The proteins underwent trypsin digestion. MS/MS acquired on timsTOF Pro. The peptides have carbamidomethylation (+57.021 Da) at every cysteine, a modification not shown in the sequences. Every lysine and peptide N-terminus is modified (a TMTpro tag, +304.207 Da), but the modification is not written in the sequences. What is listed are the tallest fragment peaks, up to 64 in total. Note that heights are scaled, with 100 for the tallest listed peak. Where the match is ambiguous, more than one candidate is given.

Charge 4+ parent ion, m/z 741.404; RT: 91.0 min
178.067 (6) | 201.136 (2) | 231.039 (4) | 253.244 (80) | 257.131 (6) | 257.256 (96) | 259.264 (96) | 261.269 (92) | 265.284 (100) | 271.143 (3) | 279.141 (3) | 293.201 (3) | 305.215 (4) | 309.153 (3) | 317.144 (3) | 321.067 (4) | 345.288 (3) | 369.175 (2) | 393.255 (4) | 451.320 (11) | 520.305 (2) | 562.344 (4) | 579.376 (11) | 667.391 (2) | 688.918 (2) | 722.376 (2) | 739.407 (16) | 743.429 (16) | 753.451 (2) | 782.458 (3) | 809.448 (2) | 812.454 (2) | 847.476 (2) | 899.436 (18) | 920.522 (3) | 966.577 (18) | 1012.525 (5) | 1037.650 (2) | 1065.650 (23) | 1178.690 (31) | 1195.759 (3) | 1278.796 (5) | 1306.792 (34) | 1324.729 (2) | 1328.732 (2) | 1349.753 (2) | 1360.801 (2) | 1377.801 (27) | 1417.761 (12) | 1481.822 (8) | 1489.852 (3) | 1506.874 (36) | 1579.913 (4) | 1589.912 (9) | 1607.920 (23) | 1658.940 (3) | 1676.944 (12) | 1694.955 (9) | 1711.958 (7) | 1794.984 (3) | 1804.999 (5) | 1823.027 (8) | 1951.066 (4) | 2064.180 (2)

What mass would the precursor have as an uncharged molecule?
2961.587 Da, the result of (m/z minus 1.00728) times 4.

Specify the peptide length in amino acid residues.
It contains 17 residues.

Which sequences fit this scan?
NKDVLQAETSQQLCCQK [0.99]

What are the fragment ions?
tag ion 305.215 | internal TSQ 317.144 | y1 451.320 | y2-NH3 562.344 | y2 579.376 | y3-NH3 722.376 | y3 739.407 | y4 899.436 | b3 966.577 | y5 1012.525 | a4 1037.650 | b4 1065.650 | a6 1278.796 | b6 1306.792 | b7-NH3 1360.801 | b8-NH3 1489.852 | b8 1506.874 | b9-H2O 1589.912 | b9 1607.920 | b10-H2O 1676.944 | b10 1694.955 | b11-H2O 1804.999 | b11 1823.027 | b12 1951.066

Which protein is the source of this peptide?
Sorting nexin (Snx6, A0A9J7G769), residues 335 to 351 (other genes whose proteins hold it: 3).

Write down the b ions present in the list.
b3, b4, b6, b8, b9, b10, b11 and b12.